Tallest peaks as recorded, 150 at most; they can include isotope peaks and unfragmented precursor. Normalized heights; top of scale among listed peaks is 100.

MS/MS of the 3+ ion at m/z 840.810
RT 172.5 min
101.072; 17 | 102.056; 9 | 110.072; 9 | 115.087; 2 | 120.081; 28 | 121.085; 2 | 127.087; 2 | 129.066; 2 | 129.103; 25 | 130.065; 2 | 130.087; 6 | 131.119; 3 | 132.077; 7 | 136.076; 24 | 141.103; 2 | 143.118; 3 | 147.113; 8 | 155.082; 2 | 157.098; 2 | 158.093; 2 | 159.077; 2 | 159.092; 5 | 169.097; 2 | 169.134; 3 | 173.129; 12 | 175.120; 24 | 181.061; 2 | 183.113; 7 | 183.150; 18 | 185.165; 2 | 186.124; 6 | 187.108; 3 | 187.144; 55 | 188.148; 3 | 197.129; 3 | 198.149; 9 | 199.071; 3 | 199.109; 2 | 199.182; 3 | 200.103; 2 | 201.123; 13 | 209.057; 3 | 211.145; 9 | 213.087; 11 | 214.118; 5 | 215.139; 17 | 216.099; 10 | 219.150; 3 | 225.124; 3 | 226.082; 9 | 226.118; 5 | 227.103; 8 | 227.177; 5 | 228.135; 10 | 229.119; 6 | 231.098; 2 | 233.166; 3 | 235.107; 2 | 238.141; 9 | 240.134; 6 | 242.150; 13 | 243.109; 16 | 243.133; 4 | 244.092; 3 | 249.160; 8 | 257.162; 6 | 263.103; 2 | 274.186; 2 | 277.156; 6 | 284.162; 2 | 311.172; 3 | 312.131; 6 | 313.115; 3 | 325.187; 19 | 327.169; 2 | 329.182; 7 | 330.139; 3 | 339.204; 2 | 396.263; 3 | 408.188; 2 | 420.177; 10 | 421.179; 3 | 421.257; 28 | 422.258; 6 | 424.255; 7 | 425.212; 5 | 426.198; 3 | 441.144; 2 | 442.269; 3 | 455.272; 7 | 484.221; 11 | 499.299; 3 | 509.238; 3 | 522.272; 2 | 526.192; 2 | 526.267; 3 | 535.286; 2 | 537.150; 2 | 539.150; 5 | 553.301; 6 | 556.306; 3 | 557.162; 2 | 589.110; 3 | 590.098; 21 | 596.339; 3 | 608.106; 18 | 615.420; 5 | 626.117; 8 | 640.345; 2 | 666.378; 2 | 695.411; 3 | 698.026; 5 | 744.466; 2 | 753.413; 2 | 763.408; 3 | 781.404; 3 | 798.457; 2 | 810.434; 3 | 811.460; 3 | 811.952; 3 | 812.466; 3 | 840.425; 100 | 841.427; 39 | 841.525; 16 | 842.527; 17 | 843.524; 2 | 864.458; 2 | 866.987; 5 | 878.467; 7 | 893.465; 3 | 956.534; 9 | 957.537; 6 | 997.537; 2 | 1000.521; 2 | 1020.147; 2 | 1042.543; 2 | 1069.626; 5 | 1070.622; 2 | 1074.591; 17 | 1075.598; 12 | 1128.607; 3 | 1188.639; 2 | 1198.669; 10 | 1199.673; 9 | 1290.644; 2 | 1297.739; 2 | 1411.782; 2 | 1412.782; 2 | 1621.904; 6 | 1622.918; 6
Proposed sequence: TINQSLLQPLNVEIDPEIQKVK selected as M+1 (90%)
PTMs: none; Molecular formula: C112H191N29O36; Theoretical neutral mass: 2518.4007 Da; Intensity explained: 29%; Bond coverage: 12 of 21; From protein: Keratin, type II cytoskeletal 1 (KRT1, P04264)
Annotation:
- 187.144: a2
- 421.257: y7 2+
- 129.103: y1-H2O
- 325.187: internal PLN
- 215.139: b2
- 101.072: imm(Q)
- 1198.669: y10
- 1199.673: y10 isotope
- 956.534: y8
- 102.056: imm(E)
- 147.113: y1
- 424.255: internal PLNV
- 329.182: b3
- 312.131: internal NQS-H2O
- 130.087: y1-NH3
- 957.537: y8 isotope
- 1622.918: y14 isotope
- 1621.904: y14
- 553.301: internal PLNVE
- 1069.626: y9
- 615.420: y5
- 695.411: internal PEIQKV
- 442.269: internal QSLL
- 811.460: y14 2+
- 311.172: b3-H2O
- 1128.607: b20-H2O 2+
- 596.339: internal PEIQK
- 197.129: b2-H2O
- 188.148: a2 isotope
- 526.267: b5-H2O
- 330.139: internal NQS
- 1070.622: y9 isotope
- 744.466: y6
- 339.204: internal LQP
- 1412.782: y12 isotope
- 1411.782: y12
- 753.413: b7-NH3
- 666.378: internal PLNVEI
- 1297.739: y11

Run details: Species: Homo sapiens. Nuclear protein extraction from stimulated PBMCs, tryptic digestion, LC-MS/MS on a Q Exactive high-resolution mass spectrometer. Sample details: material: peripheral blood mononuclear cells; treatment: inflammatory stimulation; extract: nuclear proteins; method: Q Exactive LC-MS/MS. The peptide ions were fragmented by HCD.